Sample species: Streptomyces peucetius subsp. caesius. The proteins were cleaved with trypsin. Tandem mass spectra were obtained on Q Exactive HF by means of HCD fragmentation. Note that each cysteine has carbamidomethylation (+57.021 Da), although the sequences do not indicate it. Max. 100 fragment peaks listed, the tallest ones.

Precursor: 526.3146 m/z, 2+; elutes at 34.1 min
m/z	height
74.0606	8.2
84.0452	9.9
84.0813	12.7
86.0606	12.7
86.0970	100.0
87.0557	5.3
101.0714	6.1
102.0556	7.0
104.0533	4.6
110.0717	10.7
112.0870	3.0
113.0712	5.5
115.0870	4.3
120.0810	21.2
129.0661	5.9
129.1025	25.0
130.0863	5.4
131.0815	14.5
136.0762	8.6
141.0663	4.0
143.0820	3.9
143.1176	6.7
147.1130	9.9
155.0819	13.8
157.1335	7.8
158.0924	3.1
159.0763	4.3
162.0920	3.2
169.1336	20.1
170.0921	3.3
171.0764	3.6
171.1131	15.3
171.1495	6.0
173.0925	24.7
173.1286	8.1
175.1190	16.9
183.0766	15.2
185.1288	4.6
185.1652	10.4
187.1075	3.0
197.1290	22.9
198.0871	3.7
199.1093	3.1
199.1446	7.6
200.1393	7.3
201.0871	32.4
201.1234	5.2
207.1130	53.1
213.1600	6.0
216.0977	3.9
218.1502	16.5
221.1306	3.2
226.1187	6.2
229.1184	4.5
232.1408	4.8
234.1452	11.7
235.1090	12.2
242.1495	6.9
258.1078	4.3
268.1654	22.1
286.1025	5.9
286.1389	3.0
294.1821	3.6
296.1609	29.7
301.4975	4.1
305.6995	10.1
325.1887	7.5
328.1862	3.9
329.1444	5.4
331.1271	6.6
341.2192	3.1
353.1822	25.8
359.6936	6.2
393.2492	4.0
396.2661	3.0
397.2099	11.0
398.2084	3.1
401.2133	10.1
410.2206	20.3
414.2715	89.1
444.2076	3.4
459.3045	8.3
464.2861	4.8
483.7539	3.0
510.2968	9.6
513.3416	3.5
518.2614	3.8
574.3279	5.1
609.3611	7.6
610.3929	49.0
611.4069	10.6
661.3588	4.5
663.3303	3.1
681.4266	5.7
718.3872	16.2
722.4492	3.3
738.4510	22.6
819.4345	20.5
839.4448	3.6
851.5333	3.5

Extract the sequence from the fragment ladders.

The precursor, m/z 526.3146 with charge state 2+, has neutral mass 1050.615 Da.

y ladder from the C-terminus, baseline water + proton = 19.018:
y1 147.1130: +128.0952 = K
y2 218.1502: +71.0372 = A
y4 414.2715: +196.1213 = tentatively P + V, order unknown
y5 513.3416: +99.0701 = V
y6 610.3929: +97.0513 = P
y7 681.4266: +71.0337 = A
y8 738.4510: +57.0244 = G
y9 851.5333: +113.0823 = L/I
Between the last y ion and the whole peptide (MH+): 200.09 = tentatively A + E, order unknown

Combined: [200.09]LGAPV[196.1213]AK. These steps give only the mass of each gap. Each L may be isoleucine.

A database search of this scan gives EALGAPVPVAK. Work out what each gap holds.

EA accounts for the 200.09 gap (calc. 200.080).
PV accounts for the 196.1213 gap (calc. 196.121).
The peptide's calculated mass is 1050.607 Da.

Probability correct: 99%
Peak labels: y1 (147.1130), y2 (218.1502), y4 (414.2715), y5 (513.3416), y6 (610.3929), y6++ (305.6995), y7 (681.4266), y7++ (341.2192), y8 (738.4510), y9 (851.5333), b2 (201.0871), y1-H2O (129.1025), y1-NH3 (130.0863), y2-H2O (200.1393), y2-NH3 (201.1234), b2-H2O (183.0766), b3-H2O (296.1609), b4-H2O (353.1822), a1 (102.0556), a2 (173.0925), internal GA-CO (101.0714), internal GA (129.0661), internal LG-CO (143.1176), internal AL-CO (157.1335), internal PV-CO (169.1336), internal LG (171.1131), internal AL (185.1288), internal PV (197.1290), internal GAP (226.1187), internal ALG (242.1495), internal APV (268.1654), internal PVP (294.1821), internal GAPV (325.1887), internal PVPV (393.2492), internal PVPVA (464.2861), immonium E-H2O (84.0452), immonium K-NH3 (84.0813), immonium L/I (86.0970)